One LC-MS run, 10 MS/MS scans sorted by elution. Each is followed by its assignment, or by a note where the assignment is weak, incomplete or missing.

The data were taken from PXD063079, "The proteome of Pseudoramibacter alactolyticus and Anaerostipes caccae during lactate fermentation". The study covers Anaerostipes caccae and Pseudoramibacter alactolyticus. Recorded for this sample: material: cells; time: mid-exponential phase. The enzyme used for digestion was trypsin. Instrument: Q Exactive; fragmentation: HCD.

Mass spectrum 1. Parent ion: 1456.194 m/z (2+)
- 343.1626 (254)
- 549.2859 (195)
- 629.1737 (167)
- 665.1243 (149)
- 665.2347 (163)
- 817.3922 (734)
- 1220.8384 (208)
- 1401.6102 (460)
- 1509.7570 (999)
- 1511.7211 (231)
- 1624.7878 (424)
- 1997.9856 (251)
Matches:
1. DLNVPMDKC[Carbamidomethyl]NVN[Deamidated]GSGIALGHPVGC[Carbamidomethyl]TGAR via the M+1 peak - 0.60
Explained peaks:
- 343.1626 (254) <b3>
- 549.2859 (195) <unassigned>
- 629.1737 (167) <unassigned>
- 665.1243 (149) <unassigned>
- 665.2347 (163) <unassigned>
- 817.3922 (734) <y8>
- 1220.8384 (208) <unassigned>
- 1401.6102 (460) <b12>
- 1509.7570 (999) <y16>
- 1511.7211 (231) <unassigned>
- 1624.7878 (424) <y17>
- 1997.9856 (251) <unassigned>

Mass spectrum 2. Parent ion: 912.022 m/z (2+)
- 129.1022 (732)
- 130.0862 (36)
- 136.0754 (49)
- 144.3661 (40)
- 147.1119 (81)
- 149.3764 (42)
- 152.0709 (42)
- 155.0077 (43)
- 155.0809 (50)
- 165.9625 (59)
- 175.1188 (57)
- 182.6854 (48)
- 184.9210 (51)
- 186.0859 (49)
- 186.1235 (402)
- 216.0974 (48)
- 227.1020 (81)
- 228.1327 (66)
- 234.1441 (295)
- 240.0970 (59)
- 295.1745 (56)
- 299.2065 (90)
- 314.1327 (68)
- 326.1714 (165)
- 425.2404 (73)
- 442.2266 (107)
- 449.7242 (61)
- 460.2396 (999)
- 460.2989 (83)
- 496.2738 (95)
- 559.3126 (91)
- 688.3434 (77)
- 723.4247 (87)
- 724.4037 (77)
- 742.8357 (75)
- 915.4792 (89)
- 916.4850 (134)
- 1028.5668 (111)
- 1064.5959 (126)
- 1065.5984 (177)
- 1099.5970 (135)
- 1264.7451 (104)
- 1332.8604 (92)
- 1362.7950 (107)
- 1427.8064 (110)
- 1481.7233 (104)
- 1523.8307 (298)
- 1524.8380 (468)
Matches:
1. IGKPLDVALNIEVPESK via the M+1 peak - 0.99
Modified residues: none
Intensity explained: 65%
Cleavages seen: 9 of 16
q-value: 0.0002
Explained peaks:
- 129.1022 (732) <y1-H2O>
- 130.0862 (36) <y1-NH3>
- 136.0754 (49) <unassigned>
- 144.3661 (40) <unassigned>
- 147.1119 (81) <y1>
- 149.3764 (42) <unassigned>
- 152.0709 (42) <unassigned>
- 155.0077 (43) <unassigned>
- 155.0809 (50) <unassigned>
- 165.9625 (59) <unassigned>
- 175.1188 (57) <unassigned>
- 182.6854 (48) <unassigned>
- 184.9210 (51) <unassigned>
- 186.0859 (49) <unassigned>
- 186.1235 (402) <unassigned>
- 216.0974 (48) <unassigned>
- 227.1020 (81) <unassigned>
- 228.1327 (66) <unassigned>
- 234.1441 (295) <y2>
- 240.0970 (59) <unassigned>
- 295.1745 (56) <unassigned>
- 299.2065 (90) <b3>
- 314.1327 (68) <internal-PES>
- 326.1714 (165) <internal-PLD>
- 425.2404 (73) <internal-PLDV>
- 442.2266 (107) <y4-H2O>
- 449.7242 (61) <y8-NH3^2+>
- 460.2396 (999) <y4>
- 460.2989 (83) <unassigned>
- 496.2738 (95) <internal-PLDVA>
- 559.3126 (91) <y5>
- 688.3434 (77) <y6>
- 723.4247 (87) <unassigned>
- 724.4037 (77) <unassigned>
- 742.8357 (75) <unassigned>
- 915.4792 (89) <y8>
- 916.4850 (134) <y8 isotope>
- 1028.5668 (111) <y9>
- 1064.5959 (126) <unassigned>
- 1065.5984 (177) <unassigned>
- 1099.5970 (135) <y10>
- 1264.7451 (104) <unassigned>
- 1332.8604 (92) <unassigned>
- 1362.7950 (107) <b13>
- 1427.8064 (110) <unassigned>
- 1481.7233 (104) <unassigned>
- 1523.8307 (298) <y14>
- 1524.8380 (468) <y14 isotope>

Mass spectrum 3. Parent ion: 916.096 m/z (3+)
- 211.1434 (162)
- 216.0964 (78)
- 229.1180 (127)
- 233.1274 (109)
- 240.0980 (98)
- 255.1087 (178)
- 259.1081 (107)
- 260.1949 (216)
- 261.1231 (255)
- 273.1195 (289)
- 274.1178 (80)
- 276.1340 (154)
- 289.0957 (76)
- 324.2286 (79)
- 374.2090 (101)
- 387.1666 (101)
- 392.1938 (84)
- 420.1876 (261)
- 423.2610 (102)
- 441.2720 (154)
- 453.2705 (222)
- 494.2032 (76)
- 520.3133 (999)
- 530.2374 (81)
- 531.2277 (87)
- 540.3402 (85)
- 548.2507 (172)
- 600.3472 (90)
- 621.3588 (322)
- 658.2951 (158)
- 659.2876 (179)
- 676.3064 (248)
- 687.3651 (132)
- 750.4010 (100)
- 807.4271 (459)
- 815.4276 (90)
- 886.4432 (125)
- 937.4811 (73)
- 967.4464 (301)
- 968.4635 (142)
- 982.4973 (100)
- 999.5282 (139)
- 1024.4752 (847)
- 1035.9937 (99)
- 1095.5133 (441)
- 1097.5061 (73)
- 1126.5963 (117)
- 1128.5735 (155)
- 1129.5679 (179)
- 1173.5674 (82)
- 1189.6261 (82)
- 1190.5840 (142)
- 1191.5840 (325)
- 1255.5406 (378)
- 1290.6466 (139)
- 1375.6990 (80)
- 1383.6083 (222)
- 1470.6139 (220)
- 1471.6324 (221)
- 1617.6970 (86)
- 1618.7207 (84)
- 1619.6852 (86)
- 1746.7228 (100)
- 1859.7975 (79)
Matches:
1. GSQFQQPLLEFSGAC[Carbamidomethyl]AGC[Carbamidomethyl]GETPYIK via the M+1 peak - 0.99
Modified residues: carbamidomethylation on C15 and carbamidomethylation on C18
Intensity explained: 75%
Cleavages seen: 19 of 24
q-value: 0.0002
Explained peaks:
- 211.1434 (162) <internal-PL>
- 216.0964 (78) <internal-SQ>
- 229.1180 (127) <unassigned>
- 233.1274 (109) <internal-PY-CO>
- 240.0980 (98) <unassigned>
- 255.1087 (178) <b3-H2O>
- 259.1081 (107) <unassigned>
- 260.1949 (216) <y2>
- 261.1231 (255) <internal-PY>
- 273.1195 (289) <b3>
- 274.1178 (80) <unassigned>
- 276.1340 (154) <internal-QF>
- 289.0957 (76) <internal-GAC[Carbamidomethyl]>
- 324.2286 (79) <internal-PLL>
- 374.2090 (101) <internal-PYI>
- 387.1666 (101) <unassigned>
- 392.1938 (84) <a4>
- 420.1876 (261) <b4>
- 423.2610 (102) <y3>
- 441.2720 (154) <unassigned>
- 453.2705 (222) <internal-PLLE>
- 494.2032 (76) <unassigned>
- 520.3133 (999) <y4>
- 530.2374 (81) <b5-H2O>
- 531.2277 (87) <b5-NH3>
- 540.3402 (85) <unassigned>
- 548.2507 (172) <b5>
- 600.3472 (90) <unassigned>
- 621.3588 (322) <y5>
- 658.2951 (158) <b6-H2O>
- 659.2876 (179) <b6-NH3>
- 676.3064 (248) <b6>
- 687.3651 (132) <unassigned>
- 750.4010 (100) <y6>
- 807.4271 (459) <y7>
- 815.4276 (90) <unassigned>
- 886.4432 (125) <b8>
- 937.4811 (73) <unassigned>
- 967.4464 (301) <y8>
- 968.4635 (142) <unassigned>
- 982.4973 (100) <b9-NH3>
- 999.5282 (139) <b9>
- 1024.4752 (847) <y9>
- 1035.9937 (99) <unassigned>
- 1095.5133 (441) <y10>
- 1097.5061 (73) <unassigned>
- 1126.5963 (117) <unassigned>
- 1128.5735 (155) <b10>
- 1129.5679 (179) <b10 isotope>
- 1173.5674 (82) <unassigned>
- 1189.6261 (82) <unassigned>
- 1190.5840 (142) <unassigned>
- 1191.5840 (325) <unassigned>
- 1255.5406 (378) <y11>
- 1290.6466 (139) <unassigned>
- 1375.6990 (80) <unassigned>
- 1383.6083 (222) <y13>
- 1470.6139 (220) <y14>
- 1471.6324 (221) <unassigned>
- 1617.6970 (86) <y15>
- 1618.7207 (84) <unassigned>
- 1619.6852 (86) <unassigned>
- 1746.7228 (100) <y16>
- 1859.7975 (79) <y17>

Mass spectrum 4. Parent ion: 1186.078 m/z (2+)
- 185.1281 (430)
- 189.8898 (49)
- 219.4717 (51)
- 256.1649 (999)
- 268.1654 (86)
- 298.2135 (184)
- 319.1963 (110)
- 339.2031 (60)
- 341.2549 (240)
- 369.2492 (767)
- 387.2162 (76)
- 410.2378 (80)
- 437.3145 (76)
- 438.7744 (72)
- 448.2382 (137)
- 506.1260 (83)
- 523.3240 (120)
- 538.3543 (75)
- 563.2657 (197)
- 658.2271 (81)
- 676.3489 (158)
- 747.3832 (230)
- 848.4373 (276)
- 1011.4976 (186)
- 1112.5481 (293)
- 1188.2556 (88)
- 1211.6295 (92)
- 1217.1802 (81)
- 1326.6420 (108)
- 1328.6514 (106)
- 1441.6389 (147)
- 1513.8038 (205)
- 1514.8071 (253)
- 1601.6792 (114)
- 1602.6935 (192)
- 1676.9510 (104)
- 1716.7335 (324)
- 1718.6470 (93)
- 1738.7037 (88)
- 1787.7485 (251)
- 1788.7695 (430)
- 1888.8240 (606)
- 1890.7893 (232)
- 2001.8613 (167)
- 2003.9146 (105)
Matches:
1. AIALITADC[Carbamidomethyl]DDVTYTALDEATK via the M+1 peak - 0.99
Modified residues: carbamidomethylation on C9
Intensity explained: 68%
Cleavages seen: 17 of 21
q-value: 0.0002
Explained peaks:
- 185.1281 (430) <b2>
- 189.8898 (49) <unassigned>
- 219.4717 (51) <unassigned>
- 256.1649 (999) <b3>
- 268.1654 (86) <unassigned>
- 298.2135 (184) <internal-IAL>
- 319.1963 (110) <y3>
- 339.2031 (60) <unassigned>
- 341.2549 (240) <a4>
- 369.2492 (767) <b4>
- 387.2162 (76) <unassigned>
- 410.2378 (80) <unassigned>
- 437.3145 (76) <unassigned>
- 438.7744 (72) <unassigned>
- 448.2382 (137) <y4>
- 506.1260 (83) <unassigned>
- 523.3240 (120) <unassigned>
- 538.3543 (75) <unassigned>
- 563.2657 (197) <y5>
- 658.2271 (81) <unassigned>
- 676.3489 (158) <y6>
- 747.3832 (230) <y7>
- 848.4373 (276) <y8>
- 1011.4976 (186) <y9>
- 1112.5481 (293) <y10>
- 1188.2556 (88) <unassigned>
- 1211.6295 (92) <y11>
- 1217.1802 (81) <unassigned>
- 1326.6420 (108) <y12>
- 1328.6514 (106) <unassigned>
- 1441.6389 (147) <unassigned>
- 1513.8038 (205) <unassigned>
- 1514.8071 (253) <unassigned>
- 1601.6792 (114) <y14>
- 1602.6935 (192) <y14 isotope>
- 1676.9510 (104) <unassigned>
- 1716.7335 (324) <y15>
- 1718.6470 (93) <unassigned>
- 1738.7037 (88) <unassigned>
- 1787.7485 (251) <y16>
- 1788.7695 (430) <unassigned>
- 1888.8240 (606) <y17>
- 1890.7893 (232) <unassigned>
- 2001.8613 (167) <y18>
- 2003.9146 (105) <unassigned>

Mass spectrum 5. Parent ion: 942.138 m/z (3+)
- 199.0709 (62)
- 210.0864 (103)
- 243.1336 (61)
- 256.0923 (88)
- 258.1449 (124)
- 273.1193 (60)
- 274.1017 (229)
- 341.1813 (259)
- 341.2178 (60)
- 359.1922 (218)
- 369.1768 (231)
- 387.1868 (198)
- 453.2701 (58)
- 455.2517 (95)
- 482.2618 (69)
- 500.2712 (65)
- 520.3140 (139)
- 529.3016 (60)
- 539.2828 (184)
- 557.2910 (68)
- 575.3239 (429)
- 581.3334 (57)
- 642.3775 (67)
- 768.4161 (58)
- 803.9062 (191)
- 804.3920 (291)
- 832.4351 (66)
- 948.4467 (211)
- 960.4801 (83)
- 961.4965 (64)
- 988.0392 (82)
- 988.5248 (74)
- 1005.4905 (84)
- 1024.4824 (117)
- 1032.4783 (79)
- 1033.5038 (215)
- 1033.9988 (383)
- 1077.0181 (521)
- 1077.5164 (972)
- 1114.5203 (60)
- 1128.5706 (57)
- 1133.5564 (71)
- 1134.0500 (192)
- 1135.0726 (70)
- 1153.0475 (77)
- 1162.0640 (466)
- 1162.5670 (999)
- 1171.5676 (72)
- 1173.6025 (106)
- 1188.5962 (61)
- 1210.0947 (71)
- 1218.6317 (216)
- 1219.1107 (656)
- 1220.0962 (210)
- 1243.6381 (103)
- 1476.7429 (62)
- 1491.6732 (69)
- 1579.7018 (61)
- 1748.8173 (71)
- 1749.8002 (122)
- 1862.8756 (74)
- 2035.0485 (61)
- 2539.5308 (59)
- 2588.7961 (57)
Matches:
1. ESGILGISGISSDFRDVEQAADTGNKR via the M+2 peak - 0.90
Modified residues: none
Intensity explained: 67%
Cleavages seen: 12 of 26
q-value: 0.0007
Explained peaks:
- 199.0709 (62) <b2-H2O>
- 210.0864 (103) <unassigned>
- 243.1336 (61) <unassigned>
- 256.0923 (88) <b3-H2O>
- 258.1449 (124) <internal-SGI>
- 273.1193 (60) <internal-TGN>
- 274.1017 (229) <b3>
- 341.1813 (259) <unassigned>
- 341.2178 (60) <internal-GILG>
- 359.1922 (218) <a4>
- 369.1768 (231) <b4-H2O>
- 387.1868 (198) <b4>
- 453.2701 (58) <unassigned>
- 455.2517 (95) <unassigned>
- 482.2618 (69) <b5-H2O>
- 500.2712 (65) <b5>
- 520.3140 (139) <unassigned>
- 529.3016 (60) <a6>
- 539.2828 (184) <b6-H2O>
- 557.2910 (68) <b6>
- 575.3239 (429) <y5>
- 581.3334 (57) <unassigned>
- 642.3775 (67) <unassigned>
- 768.4161 (58) <unassigned>
- 803.9062 (191) <y14^2+>
- 804.3920 (291) <unassigned>
- 832.4351 (66) <y8>
- 948.4467 (211) <y17^2+>
- 960.4801 (83) <y9>
- 961.4965 (64) <unassigned>
- 988.0392 (82) <unassigned>
- 988.5248 (74) <unassigned>
- 1005.4905 (84) <unassigned>
- 1024.4824 (117) <y19-H2O^2+>
- 1032.4783 (79) <unassigned>
- 1033.5038 (215) <y19^2+>
- 1033.9988 (383) <y19^2+ isotope>
- 1077.0181 (521) <y20^2+>
- 1077.5164 (972) <y20^2+ isotope>
- 1114.5203 (60) <unassigned>
- 1128.5706 (57) <unassigned>
- 1133.5564 (71) <y21^2+>
- 1134.0500 (192) <y21^2+ isotope>
- 1135.0726 (70) <unassigned>
- 1153.0475 (77) <y22-H2O^2+>
- 1162.0640 (466) <y22^2+>
- 1162.5670 (999) <y22^2+ isotope>
- 1171.5676 (72) <y11-NH3>
- 1173.6025 (106) <unassigned>
- 1188.5962 (61) <y11>
- 1210.0947 (71) <y23-NH3^2+>
- 1218.6317 (216) <y23^2+>
- 1219.1107 (656) <unassigned>
- 1220.0962 (210) <unassigned>
- 1243.6381 (103) <unassigned>
- 1476.7429 (62) <unassigned>
- 1491.6732 (69) <unassigned>
- 1579.7018 (61) <unassigned>
- 1748.8173 (71) <unassigned>
- 1749.8002 (122) <unassigned>
- 1862.8756 (74) <unassigned>
- 2035.0485 (61) <unassigned>
- 2539.5308 (59) <unassigned>
- 2588.7961 (57) <unassigned>

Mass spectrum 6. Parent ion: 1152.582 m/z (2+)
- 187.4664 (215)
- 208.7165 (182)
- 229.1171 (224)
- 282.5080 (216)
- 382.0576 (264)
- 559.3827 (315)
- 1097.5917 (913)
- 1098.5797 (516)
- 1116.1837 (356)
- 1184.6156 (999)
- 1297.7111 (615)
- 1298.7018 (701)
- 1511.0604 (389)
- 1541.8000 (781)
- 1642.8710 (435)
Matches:
1. LDGGN[Deamidated]GFTGSVISPYYDSLLVK via the M+1 peak - 0.55
2. LDGGNGFTGSVISPYYDSLLVK via the M+2 peak - 0.05
The extra dalton could be deamidation or an isotope peak.
Explained peaks for the leading candidate:
- 187.4664 (215) <unassigned>
- 208.7165 (182) <unassigned>
- 229.1171 (224) <b2>
- 282.5080 (216) <unassigned>
- 382.0576 (264) <unassigned>
- 559.3827 (315) <y5>
- 1097.5917 (913) <y9>
- 1098.5797 (516) <unassigned>
- 1116.1837 (356) <unassigned>
- 1184.6156 (999) <y10>
- 1297.7111 (615) <y11>
- 1298.7018 (701) <unassigned>
- 1511.0604 (389) <unassigned>
- 1541.8000 (781) <unassigned>
- 1642.8710 (435) <unassigned>

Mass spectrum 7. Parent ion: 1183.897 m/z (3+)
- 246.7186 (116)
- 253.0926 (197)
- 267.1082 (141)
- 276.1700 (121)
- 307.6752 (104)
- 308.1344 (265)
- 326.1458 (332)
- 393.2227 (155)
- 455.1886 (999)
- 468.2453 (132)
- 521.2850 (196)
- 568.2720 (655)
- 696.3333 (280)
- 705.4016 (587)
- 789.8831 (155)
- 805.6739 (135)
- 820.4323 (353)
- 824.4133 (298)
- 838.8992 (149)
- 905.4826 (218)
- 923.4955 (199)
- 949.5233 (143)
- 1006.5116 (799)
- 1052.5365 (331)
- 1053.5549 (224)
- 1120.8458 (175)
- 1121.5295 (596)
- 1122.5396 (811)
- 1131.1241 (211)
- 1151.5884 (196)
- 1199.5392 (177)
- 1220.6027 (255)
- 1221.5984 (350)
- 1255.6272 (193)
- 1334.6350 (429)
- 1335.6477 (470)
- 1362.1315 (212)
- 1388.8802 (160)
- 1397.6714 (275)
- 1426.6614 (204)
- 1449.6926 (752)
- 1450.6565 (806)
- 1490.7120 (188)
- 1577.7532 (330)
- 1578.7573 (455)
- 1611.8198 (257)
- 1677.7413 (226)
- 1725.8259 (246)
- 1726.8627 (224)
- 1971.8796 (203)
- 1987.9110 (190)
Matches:
1. TSHEIQKVEVMDYDFFKDN[Deamidated]VDWDAIQAFR via the M+2 peak - 0.85
Modified residues: deamidation on N19
Intensity explained: 70%
Cleavages seen: 21 of 28
Explained peaks:
- 246.7186 (116) <unassigned>
- 253.0926 (197) <unassigned>
- 267.1082 (141) <internal-HE>
- 276.1700 (121) <internal-FK>
- 307.6752 (104) <unassigned>
- 308.1344 (265) <b3-H2O>
- 326.1458 (332) <b3>
- 393.2227 (155) <y3>
- 455.1886 (999) <b4>
- 468.2453 (132) <unassigned>
- 521.2850 (196) <y4>
- 568.2720 (655) <b5>
- 696.3333 (280) <b6>
- 705.4016 (587) <y6>
- 789.8831 (155) <y13^2+>
- 805.6739 (135) <unassigned>
- 820.4323 (353) <y7>
- 824.4133 (298) <b7>
- 838.8992 (149) <unassigned>
- 905.4826 (218) <b8-H2O>
- 923.4955 (199) <b8>
- 949.5233 (143) <unassigned>
- 1006.5116 (799) <y8>
- 1052.5365 (331) <b9>
- 1053.5549 (224) <unassigned>
- 1120.8458 (175) <unassigned>
- 1121.5295 (596) <y9>
- 1122.5396 (811) <y9 isotope>
- 1131.1241 (211) <unassigned>
- 1151.5884 (196) <b10>
- 1199.5392 (177) <unassigned>
- 1220.6027 (255) <y10>
- 1221.5984 (350) <y10 isotope>
- 1255.6272 (193) <unassigned>
- 1334.6350 (429) <unassigned>
- 1335.6477 (470) <y11>
- 1362.1315 (212) <unassigned>
- 1388.8802 (160) <unassigned>
- 1397.6714 (275) <b12>
- 1426.6614 (204) <y23^2+>
- 1449.6926 (752) <unassigned>
- 1450.6565 (806) <y12>
- 1490.7120 (188) <y24^2+>
- 1577.7532 (330) <unassigned>
- 1578.7573 (455) <y13>
- 1611.8198 (257) <unassigned>
- 1677.7413 (226) <unassigned>
- 1725.8259 (246) <y14>
- 1726.8627 (224) <unassigned>
- 1971.8796 (203) <unassigned>
- 1987.9110 (190) <y16>

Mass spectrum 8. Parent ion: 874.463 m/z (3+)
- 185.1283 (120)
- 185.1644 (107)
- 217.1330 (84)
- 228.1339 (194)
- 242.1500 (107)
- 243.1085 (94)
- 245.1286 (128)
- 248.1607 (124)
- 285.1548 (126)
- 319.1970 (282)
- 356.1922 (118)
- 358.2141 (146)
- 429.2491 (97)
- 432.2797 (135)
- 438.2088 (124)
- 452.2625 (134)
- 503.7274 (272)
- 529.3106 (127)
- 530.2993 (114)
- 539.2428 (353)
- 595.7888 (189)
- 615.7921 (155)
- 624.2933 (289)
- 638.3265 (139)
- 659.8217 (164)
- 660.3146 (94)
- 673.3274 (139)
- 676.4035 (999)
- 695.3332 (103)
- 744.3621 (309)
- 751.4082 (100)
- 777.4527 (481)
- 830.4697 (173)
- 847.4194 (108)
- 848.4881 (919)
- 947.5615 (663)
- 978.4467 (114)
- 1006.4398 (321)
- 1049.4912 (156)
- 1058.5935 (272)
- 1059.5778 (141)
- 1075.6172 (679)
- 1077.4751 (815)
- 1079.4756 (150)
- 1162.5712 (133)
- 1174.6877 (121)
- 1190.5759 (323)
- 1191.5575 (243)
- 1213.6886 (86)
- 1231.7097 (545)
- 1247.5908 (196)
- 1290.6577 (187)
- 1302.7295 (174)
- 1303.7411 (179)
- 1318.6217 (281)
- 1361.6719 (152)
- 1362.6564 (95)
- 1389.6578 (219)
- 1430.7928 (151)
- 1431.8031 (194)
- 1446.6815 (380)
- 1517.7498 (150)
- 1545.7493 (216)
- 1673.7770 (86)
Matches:
1. SRSDLNAMMALGAAGVQVATPFIATK via the M+1 peak - 0.99
Modified residues: none
Intensity explained: 89%
Cleavages seen: 18 of 25
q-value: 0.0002
Explained peaks:
- 185.1283 (120) <internal-AL>
- 185.1644 (107) <unassigned>
- 217.1330 (84) <internal-PF-CO>
- 228.1339 (194) <internal-LN>
- 242.1500 (107) <internal-ALG>
- 243.1085 (94) <unassigned>
- 245.1286 (128) <internal-PF>
- 248.1607 (124) <y2>
- 285.1548 (126) <internal-GVQ>
- 319.1970 (282) <y3>
- 356.1922 (118) <internal-AGVQ>
- 358.2141 (146) <internal-PFI>
- 429.2491 (97) <internal-PFIA>
- 432.2797 (135) <y4>
- 438.2088 (124) <b8^2+>
- 452.2625 (134) <unassigned>
- 503.7274 (272) <b9^2+>
- 529.3106 (127) <y10-H2O^2+>
- 530.2993 (114) <internal-PFIAT>
- 539.2428 (353) <b10^2+>
- 595.7888 (189) <b11^2+>
- 615.7921 (155) <b12-NH3^2+>
- 624.2933 (289) <b12^2+>
- 638.3265 (139) <unassigned>
- 659.8217 (164) <b13^2+>
- 660.3146 (94) <unassigned>
- 673.3274 (139) <b6>
- 676.4035 (999) <y6>
- 695.3332 (103) <b14^2+>
- 744.3621 (309) <b7>
- 751.4082 (100) <unassigned>
- 777.4527 (481) <y7>
- 830.4697 (173) <y8-H2O>
- 847.4194 (108) <unassigned>
- 848.4881 (919) <y8>
- 947.5615 (663) <y9>
- 978.4467 (114) <a9>
- 1006.4398 (321) <b9>
- 1049.4912 (156) <a10>
- 1058.5935 (272) <y10-NH3>
- 1059.5778 (141) <unassigned>
- 1075.6172 (679) <y10>
- 1077.4751 (815) <b10>
- 1079.4756 (150) <unassigned>
- 1162.5712 (133) <a11>
- 1174.6877 (121) <y11>
- 1190.5759 (323) <b11>
- 1191.5575 (243) <unassigned>
- 1213.6886 (86) <y12-H2O>
- 1231.7097 (545) <y12>
- 1247.5908 (196) <b12>
- 1290.6577 (187) <unassigned>
- 1302.7295 (174) <y13>
- 1303.7411 (179) <y13 isotope>
- 1318.6217 (281) <b13>
- 1361.6719 (152) <a14>
- 1362.6564 (95) <unassigned>
- 1389.6578 (219) <b14>
- 1430.7928 (151) <y15>
- 1431.8031 (194) <y15 isotope>
- 1446.6815 (380) <b15>
- 1517.7498 (150) <a16>
- 1545.7493 (216) <b16>
- 1673.7770 (86) <b17>

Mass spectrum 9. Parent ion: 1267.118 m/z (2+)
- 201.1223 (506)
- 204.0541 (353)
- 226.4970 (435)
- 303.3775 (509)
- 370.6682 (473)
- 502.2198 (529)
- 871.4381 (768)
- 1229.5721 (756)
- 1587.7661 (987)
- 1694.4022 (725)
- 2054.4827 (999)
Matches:
1. SLTDNPFGLNLMLMNPDADNIAR via the M+1 peak - 0.55
Explained peaks:
- 201.1223 (506) <b2>
- 204.0541 (353) <unassigned>
- 226.4970 (435) <unassigned>
- 303.3775 (509) <unassigned>
- 370.6682 (473) <unassigned>
- 502.2198 (529) <unassigned>
- 871.4381 (768) <y8>
- 1229.5721 (756) <y11>
- 1587.7661 (987) <y14>
- 1694.4022 (725) <unassigned>
- 2054.4827 (999) <unassigned>

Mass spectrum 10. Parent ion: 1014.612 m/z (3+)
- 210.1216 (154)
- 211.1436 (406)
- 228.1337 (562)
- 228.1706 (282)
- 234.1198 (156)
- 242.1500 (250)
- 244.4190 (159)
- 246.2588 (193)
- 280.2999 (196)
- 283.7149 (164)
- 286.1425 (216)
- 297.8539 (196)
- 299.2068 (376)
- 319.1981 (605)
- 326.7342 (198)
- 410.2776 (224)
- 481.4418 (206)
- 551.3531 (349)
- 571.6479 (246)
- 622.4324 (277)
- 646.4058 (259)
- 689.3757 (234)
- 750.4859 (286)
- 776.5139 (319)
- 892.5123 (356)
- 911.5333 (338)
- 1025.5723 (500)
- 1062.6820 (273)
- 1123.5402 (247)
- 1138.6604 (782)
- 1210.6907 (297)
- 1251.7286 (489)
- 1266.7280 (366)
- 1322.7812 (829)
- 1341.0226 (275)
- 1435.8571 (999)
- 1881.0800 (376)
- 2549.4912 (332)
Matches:
1. VKAPLIQAQLVETTILAIINHQTLIATK via the M+1 peak - 0.99
Modified residues: none
Intensity explained: 62%
Cleavages seen: 14 of 27
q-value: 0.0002
Explained peaks:
- 210.1216 (154) <unassigned>
- 211.1436 (406) <b2-NH3>
- 228.1337 (562) <internal-IN>
- 228.1706 (282) <b2>
- 234.1198 (156) <unassigned>
- 242.1500 (250) <internal-IQ>
- 244.4190 (159) <unassigned>
- 246.2588 (193) <unassigned>
- 280.2999 (196) <unassigned>
- 283.7149 (164) <unassigned>
- 286.1425 (216) <unassigned>
- 297.8539 (196) <unassigned>
- 299.2068 (376) <b3>
- 319.1981 (605) <y3>
- 326.7342 (198) <unassigned>
- 410.2776 (224) <internal-KAPL>
- 481.4418 (206) <unassigned>
- 551.3531 (349) <unassigned>
- 571.6479 (246) <unassigned>
- 622.4324 (277) <b6>
- 646.4058 (259) <y6>
- 689.3757 (234) <unassigned>
- 750.4859 (286) <b7>
- 776.5139 (319) <unassigned>
- 892.5123 (356) <unassigned>
- 911.5333 (338) <y8>
- 1025.5723 (500) <y9>
- 1062.6820 (273) <b10>
- 1123.5402 (247) <unassigned>
- 1138.6604 (782) <y10>
- 1210.6907 (297) <unassigned>
- 1251.7286 (489) <y11>
- 1266.7280 (366) <y23^2+>
- 1322.7812 (829) <y12>
- 1341.0226 (275) <unassigned>
- 1435.8571 (999) <y13>
- 1881.0800 (376) <unassigned>
- 2549.4912 (332) <unassigned>